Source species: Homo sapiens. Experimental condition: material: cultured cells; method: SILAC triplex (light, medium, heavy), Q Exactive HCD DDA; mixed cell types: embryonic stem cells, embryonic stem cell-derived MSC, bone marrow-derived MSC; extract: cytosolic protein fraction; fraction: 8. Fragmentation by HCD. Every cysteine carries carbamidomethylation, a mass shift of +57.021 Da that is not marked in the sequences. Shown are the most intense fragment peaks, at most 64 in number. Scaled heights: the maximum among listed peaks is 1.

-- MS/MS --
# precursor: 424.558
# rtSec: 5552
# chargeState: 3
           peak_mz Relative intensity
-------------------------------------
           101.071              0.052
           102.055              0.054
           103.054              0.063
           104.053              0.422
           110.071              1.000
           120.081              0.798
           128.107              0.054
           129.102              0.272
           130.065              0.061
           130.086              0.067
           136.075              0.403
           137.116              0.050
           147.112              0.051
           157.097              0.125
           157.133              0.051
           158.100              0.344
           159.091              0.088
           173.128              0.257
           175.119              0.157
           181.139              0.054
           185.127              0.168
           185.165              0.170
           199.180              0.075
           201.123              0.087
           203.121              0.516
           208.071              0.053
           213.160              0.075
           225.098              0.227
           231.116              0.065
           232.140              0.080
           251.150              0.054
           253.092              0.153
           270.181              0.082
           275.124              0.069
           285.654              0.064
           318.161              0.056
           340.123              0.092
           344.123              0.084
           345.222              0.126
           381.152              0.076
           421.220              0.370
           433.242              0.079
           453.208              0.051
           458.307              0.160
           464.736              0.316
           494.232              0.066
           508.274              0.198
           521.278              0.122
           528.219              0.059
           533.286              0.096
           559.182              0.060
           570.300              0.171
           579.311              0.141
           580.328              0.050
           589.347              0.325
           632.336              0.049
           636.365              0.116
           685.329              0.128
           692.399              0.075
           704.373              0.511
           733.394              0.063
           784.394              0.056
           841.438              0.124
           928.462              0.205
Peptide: MVISHDMLLGR, probability 0.99
PTMs: none | Monoisotopic mass: 1270.6526 Da | Intensity explained: 54% | Backbone bonds with an ion: 9 of 10 | Species: Homo sapiens | Measured neutral mass: 1270.652 Da
Assignments: 104.053 [immonium M], 110.071 [immonium H], 173.128 [int(IS-CO)], 175.119 [y1], 185.165 [int(VI-CO)], 201.123 [int(IS)], 203.121 [a2], 213.160 [int(VI)], 225.098 [int(SH)], 231.116 [b2], 232.140 [y2], 253.092 [int(HD)], 340.123 [int(SHD)], 345.222 [y3], 421.220 [y7++], 453.208 [int(ISHD)], 458.307 [y4], 464.736 [y8++], 521.278 [y9++], 589.347 [y5], 704.373 [y6], 841.438 [y7], 928.462 [y8]